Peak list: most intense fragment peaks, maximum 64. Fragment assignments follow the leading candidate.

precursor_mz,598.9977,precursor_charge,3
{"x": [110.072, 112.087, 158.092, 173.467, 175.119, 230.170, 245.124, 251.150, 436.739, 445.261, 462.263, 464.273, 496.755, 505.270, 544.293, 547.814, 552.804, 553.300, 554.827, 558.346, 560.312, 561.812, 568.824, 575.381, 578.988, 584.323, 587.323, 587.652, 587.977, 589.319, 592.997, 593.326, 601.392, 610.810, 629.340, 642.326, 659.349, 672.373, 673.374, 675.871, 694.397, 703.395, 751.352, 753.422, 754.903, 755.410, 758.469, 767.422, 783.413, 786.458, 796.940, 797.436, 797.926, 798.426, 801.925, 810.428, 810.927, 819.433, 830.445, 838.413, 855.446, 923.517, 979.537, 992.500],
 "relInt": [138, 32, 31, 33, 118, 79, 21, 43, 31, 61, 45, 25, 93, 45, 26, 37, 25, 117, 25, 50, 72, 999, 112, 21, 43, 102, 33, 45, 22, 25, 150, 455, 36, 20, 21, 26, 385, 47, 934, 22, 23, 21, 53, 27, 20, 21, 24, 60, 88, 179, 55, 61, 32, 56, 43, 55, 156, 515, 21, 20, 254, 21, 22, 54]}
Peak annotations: 175.119 -> y1; 659.349 -> y6; 436.739 -> y8++; 505.270 -> y9++; 561.812 -> y10++; 675.871 -> y12++; 754.903 -> y14++; 445.261 -> b3; 558.346 -> b4; 673.374 -> b5; 786.458 -> b6; 923.517 -> b7; 462.263 -> b7++; 568.824 -> b9++; 703.395 -> b12++; 767.422 -> b13++; 158.092 -> y1-NH3; 245.124 -> y2-NH3; 642.326 -> y6-NH3; 797.436 -> y7-H2O; 798.426 -> y7-NH3; 855.446 -> y8-NH3; 992.500 -> y9-NH3; 496.755 -> y9-NH3++; 552.804 -> y10-H2O++; 553.300 -> y10-NH3++; 610.810 -> y11-NH3++; 560.312 -> b9-NH3++; 592.997 -> parent-H2O+++; 593.326 -> parent-NH3+++; 251.150 -> int LH; 464.273 -> int LHGR; 110.072 -> H immonium; 112.087 -> R-NH3 immonium; 230.170 -> cleaved tag; 755.410 -> y14++ M+1
Top candidate: [TMT6plex]-GGTIDLHGRPATQSR
Confidence: very strong, 99%
Formula: C72[13C]4H128N25[15N]O24; Theoretical neutral mass: 1793.9699 Da; Error: +0.7 ppm; Observed mass: 1793.971 Da; Order not shown by the fragments: G2-T3, G8-R9, P10-T12

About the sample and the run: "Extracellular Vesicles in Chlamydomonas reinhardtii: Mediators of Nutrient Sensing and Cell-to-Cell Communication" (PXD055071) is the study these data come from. Species: Chlamydomonas reinhardtii. Experimental condition: material: extracellular vesicles from culture medium. Enzyme used for proteolysis: trypsin. Fragmentation: HCD; instrument: Orbitrap Fusion.